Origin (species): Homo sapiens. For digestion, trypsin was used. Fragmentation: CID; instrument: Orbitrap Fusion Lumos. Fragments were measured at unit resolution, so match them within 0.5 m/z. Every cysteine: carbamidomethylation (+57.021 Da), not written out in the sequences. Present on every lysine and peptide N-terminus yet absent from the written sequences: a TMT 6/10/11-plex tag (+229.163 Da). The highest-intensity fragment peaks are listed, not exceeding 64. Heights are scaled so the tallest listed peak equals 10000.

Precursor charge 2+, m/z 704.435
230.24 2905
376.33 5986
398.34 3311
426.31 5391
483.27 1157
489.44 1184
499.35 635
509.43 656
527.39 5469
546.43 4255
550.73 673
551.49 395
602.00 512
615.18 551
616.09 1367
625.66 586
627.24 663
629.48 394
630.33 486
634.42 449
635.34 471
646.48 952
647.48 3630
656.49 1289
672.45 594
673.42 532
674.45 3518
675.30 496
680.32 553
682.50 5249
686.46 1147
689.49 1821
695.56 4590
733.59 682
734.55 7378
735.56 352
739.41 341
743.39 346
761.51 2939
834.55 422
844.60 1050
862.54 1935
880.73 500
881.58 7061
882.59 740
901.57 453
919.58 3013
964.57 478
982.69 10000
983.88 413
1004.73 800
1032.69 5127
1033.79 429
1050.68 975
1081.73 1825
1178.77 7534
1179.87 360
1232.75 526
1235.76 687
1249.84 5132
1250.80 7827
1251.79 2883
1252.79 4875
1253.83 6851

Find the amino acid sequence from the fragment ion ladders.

At charge 2+, a precursor m/z of 704.435 gives a neutral mass of 1406.855 Da.

For the y series, read from the C-terminus and start from water plus a proton (19.018):
y1 376.33: +357.31 = K(+229.16)
y2 489.44: +113.11 = L/I
y3 546.43: +56.99 = G
y4 647.48: +101.05 = T
y5 734.55: +87.07 = S
y6 881.58: +147.03 = F
y7 982.69: +101.11 = T
y8 1081.73: +99.04 = V
Subtract the last y ion from the whole peptide (MH+): 326.13 = P with the terminal +229.16

Reading from the N-terminal end, the b series starts at a proton (1.007):
b2 426.31: +425.30 = a gap (could be P + V, after taking off the terminal +229.16, in either order)
b3 527.39: +101.08 = T
b4 674.45: +147.06 = F
b5 761.51: +87.06 = S
b6 862.54: +101.03 = T
b7 919.58: +57.04 = G
b8 1032.69: +113.11 = L/I
Interval from the last b ion to the full peptide (MH+ less H2O): 357.16 = K(+229.16)

With a calculated mass of 1406.854 Da, PVTFSTGIK is the matched peptide. The steps do not tell L from I, so the letters chosen there are not shown by the ladders.

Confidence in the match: firm, 99%
Peak assignments: 982.69: y7 | 734.55: y5 | 881.58: y6 | 376.33: y1 | 527.39: b3 | 426.31: b2 | 1032.69: b8 | 695.56: prec-H2O++ | 546.43: y3 | 647.48: y4 | 674.45: b4 | 398.34: a2 | 919.58: b7 | 761.51: b5 | 862.54: b6 | 1081.73: y8 | 656.49: b4-H2O | 489.44: y2 | 844.60: b6-H2O | 646.48: a4 | 1004.73: a8 | 882.59: y6 isotope | 733.59: a5 | 509.43: b3-H2O | 499.35: a3 | 675.30: b4 isotope | 964.57: y7-H2O | 901.57: b7-H2O | 1033.79: b8 isotope | 834.55: a6 | 983.88: y7 isotope | 629.48: y4-H2O | 735.56: y5 isotope | 743.39: b5-H2O